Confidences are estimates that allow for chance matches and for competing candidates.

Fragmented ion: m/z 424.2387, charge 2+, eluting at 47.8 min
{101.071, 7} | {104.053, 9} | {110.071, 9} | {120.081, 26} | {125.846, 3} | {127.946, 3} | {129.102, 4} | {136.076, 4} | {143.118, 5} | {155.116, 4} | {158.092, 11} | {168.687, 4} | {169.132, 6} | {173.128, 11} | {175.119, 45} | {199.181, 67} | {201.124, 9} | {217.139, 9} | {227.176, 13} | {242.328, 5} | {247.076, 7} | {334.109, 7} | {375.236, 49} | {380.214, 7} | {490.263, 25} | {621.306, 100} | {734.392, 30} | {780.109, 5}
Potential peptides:
1. LIMDSLR - 50%
2. LLMDSLR - 50%
Fragment assignments for the first candidate: y5 (621.306); a2 (199.181); y3 (375.236); y1 (175.119); y6 (734.392); y4 (490.263); b2 (227.176); y1-NH3 (158.092); int SL-CO (173.128); int SL (201.124); immonium M (104.053); int MD (247.076); int MDS (334.109)

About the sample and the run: Source organism: Zalophus californianus. Sample details: material: plasma, undepleted. Digest: trypsin. Mass spectrometer: Orbitrap Fusion Lumos.